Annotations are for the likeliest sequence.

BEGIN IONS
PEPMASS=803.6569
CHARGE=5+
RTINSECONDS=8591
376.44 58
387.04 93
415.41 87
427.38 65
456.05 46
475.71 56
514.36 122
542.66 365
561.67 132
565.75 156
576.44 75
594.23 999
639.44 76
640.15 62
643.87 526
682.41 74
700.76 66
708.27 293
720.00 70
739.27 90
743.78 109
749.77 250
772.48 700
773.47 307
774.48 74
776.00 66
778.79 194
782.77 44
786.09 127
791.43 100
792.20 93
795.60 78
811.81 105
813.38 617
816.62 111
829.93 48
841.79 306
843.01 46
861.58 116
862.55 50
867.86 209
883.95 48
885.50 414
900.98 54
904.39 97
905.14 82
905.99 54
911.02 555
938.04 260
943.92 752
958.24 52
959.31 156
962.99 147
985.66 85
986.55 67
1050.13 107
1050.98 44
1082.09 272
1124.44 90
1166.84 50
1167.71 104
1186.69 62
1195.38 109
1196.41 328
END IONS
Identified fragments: 376.44 y1 +K[TMT6plex], 576.44 y3 +TV, 772.48 y5 +PV, 387.04 y5(2+), 594.23 y7(2+) +GK[TMT6plex], 708.27 y9(2+) +EV, 813.38 y11(2+) +PL, 841.79 y12(2+) +G, 720.00 y16(3+), 816.62 b12(2+), 1050.13 b16(2+), 778.79 b18(3+) +FS, 943.92 b23(3+), 773.47 y5 isotope
First choice: SIHVDIYSFPK[TMT6plex]DPEIQFSGPLEVGK[TMT6plex]PVTVK[TMT6plex]
P(correct): 99%
Modified residues: a TMT 6/10/11-plex tag on K11, a TMT 6/10/11-plex tag on K25 and a TMT 6/10/11-plex tag on K30
Elemental formula: C179[13C]12H300N39[15N]3O51
Theoretical neutral mass: 4013.2486 Da
Precursor error: -0.1 ppm
Matched intensity: 42%
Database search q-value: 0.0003
Neutral mass: 4013.248 Da
Order taken from the database: S1-D12, P13-E14, I15-Q16, F17-S18, P20-L21, E22-V23, G24-K25, P26-V27, T28-V29

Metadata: The sample analysed here came from Mus musculus. Sample conditions: strain: C2C12; material: myoblast cells; treatment: APEX-galectin-1 proximity labeling; extract: streptavidin enrichment of biotinylated proteins. Digestion was done with trypsin. Peptides were fragmented with CID and the spectra were recorded on Orbitrap Fusion. Fragment m/z values are accurate only to about 0.5.